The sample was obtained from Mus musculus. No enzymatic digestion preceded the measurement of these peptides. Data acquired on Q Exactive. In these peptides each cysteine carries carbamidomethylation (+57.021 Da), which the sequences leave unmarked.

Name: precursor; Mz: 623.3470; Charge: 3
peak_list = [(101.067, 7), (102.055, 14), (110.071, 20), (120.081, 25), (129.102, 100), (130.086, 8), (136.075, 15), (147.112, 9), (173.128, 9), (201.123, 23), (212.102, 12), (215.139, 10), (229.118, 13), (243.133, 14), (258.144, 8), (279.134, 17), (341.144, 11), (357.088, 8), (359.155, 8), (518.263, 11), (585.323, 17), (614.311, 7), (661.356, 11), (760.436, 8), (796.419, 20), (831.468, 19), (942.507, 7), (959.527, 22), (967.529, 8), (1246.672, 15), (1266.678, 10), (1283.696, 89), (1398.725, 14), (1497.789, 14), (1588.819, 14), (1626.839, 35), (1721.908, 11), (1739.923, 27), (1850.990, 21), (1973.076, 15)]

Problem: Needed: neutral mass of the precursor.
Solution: Taking the proton mass 1.00728 off the m/z and then multiplying by 3 gives 1867.019 Da.

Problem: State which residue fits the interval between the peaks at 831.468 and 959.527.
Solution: The two peaks differ by 128.059; this matches glutamine (Q), residue mass 128.059.

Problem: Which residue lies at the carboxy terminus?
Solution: Lysine, K.

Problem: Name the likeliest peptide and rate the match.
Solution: KLEVDPNIQAVRTQEK
Est. probability: 0.99
Other contenders: n/a

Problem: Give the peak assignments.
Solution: y_1-H2O (129.102) | y_11 (1283.696) | y_14 (1626.839) | y_15 (1739.923) | internal EV-CO (201.123) | y_8 (959.527) | b_7 (796.419) | y_7 (831.468) | b_5 (585.323) | internal LE (243.133) | y_13 (1497.789) | y_12 (1398.725) | immonium E (102.055) | internal EV (229.118) | internal PN (212.102) | internal TQE-H2O (341.144) | y_5 (661.356) | b_15 (1721.908) | internal LE-CO (215.139) | y_11-NH3 (1266.678) | y_1 (147.112) | y_1-NH3 (130.086) | y_2-H2O (258.144) | y_6 (760.436) | internal TQE (359.155) | y_8-NH3 (942.507)

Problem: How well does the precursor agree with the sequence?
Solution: Expected m/z 623.3461; deviation +1.5 ppm.

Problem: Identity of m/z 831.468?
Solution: Assignment for m/z 831.468: y_7, i.e. the last 7 residues (AVRTQEK), charge 1+.

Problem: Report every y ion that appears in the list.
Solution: y1, y5, y6, y7, y8, y11, y12, y13, y14 and y15.

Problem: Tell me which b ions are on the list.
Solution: b5, b7 and b15.